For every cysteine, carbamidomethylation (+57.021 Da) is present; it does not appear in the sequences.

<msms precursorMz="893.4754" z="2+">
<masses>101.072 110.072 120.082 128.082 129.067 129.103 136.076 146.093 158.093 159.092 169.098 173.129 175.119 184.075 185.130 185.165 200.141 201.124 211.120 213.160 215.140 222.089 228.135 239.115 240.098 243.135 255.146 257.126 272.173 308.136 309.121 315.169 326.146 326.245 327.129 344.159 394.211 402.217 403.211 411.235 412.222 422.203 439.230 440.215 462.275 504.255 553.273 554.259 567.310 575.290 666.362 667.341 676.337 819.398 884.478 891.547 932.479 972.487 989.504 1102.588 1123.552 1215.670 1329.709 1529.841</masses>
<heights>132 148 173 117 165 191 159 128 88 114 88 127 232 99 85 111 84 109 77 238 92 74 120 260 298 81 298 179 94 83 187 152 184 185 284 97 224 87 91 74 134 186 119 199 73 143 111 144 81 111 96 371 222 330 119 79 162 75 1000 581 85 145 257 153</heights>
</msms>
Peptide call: QQSINLLGLE(+14.02)TATNNR
ID confidence: 90%
Runners-up: n/a
Chemical formula: C74H128N24O27; Calculated monoisotopic mass: 1784.9381 Da; Mass error: -1.0 ppm; Explained intensity: 63%; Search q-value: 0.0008; From protein: Mitochondrial phosphate carrier protein (NCU05390, Q1K8S4); Residues: 111-126; Species: Neurospora crassa; Order taken from the database: none
Fragment matches:
101.072: a1
158.093: y1-NH3
173.129: internal SI-CO
175.119: y1
200.141: internal IN-CO
201.124: internal SI
228.135: internal IN
239.115: b2-H2O
240.098: b2-NH3
257.126: b2
315.169: internal SIN
326.146: b3-H2O
327.129: b3-NH3
344.159: b3
403.211: y3
439.230: b4-H2O
440.215: b4-NH3
504.255: y4
553.273: b5-H2O
554.259: b5-NH3
575.290: y5
666.362: b6-H2O
667.341: b6-NH3
676.337: y6
819.398: y7
884.478: p-H2O++
932.479: y8
972.487: y9-NH3
989.504: y9
1102.588: y10
1215.670: y11
1329.709: y12
1529.841: y14

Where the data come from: This one is from Neurospora crassa. Recorded for this sample: strain: FGSC 2489; genotype: wild type; medium: Vogel's salts, pre-grown on 2% sucrose; treatment: cellobiose; dose: 0.5%; time: 2 minute. The proteins were cleaved with trypsin. Spectrometer: Q Exactive.